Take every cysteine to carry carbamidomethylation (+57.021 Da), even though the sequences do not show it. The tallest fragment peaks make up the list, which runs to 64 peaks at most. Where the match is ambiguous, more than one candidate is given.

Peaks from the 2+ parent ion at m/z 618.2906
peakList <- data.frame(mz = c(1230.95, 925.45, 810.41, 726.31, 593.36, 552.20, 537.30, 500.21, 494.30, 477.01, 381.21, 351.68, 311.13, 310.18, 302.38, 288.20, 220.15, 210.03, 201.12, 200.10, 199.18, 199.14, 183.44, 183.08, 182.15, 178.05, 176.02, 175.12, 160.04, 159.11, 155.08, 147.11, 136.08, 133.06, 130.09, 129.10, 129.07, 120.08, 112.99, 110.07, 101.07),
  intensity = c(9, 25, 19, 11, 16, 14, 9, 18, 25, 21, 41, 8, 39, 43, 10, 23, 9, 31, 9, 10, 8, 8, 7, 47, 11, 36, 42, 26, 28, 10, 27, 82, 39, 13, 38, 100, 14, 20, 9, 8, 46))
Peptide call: [Gln->pyro-Glu]-QAQDGCVLAYK (0.99)
Chemical formula: C53H82N14O18S | Calculated monoisotopic mass: 1234.5652 Da | Intensity explained: 59% | Cleavages seen: 8 of 10 | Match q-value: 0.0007 | Measured neutral mass: 1234.567 Da | Order not shown by the fragments: Q1-A2, G5-C6
Peaks accounted for: Q immonium 101.07, y1-H2O 129.10, y1-NH3 130.09, Y immonium 136.08, y1 147.11, a2 155.08, b2 183.08, int AQ 200.10, y2 310.18, b3 311.13, y3 381.21, y4 494.30, y5 593.36, y7 810.41, y8 925.45

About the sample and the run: The digestion used trypsin. Source instrument: Orbitrap Fusion. These are deconvoluted peaks, so an ion of higher charge, the precursor included, can appear at its 1+ m/z.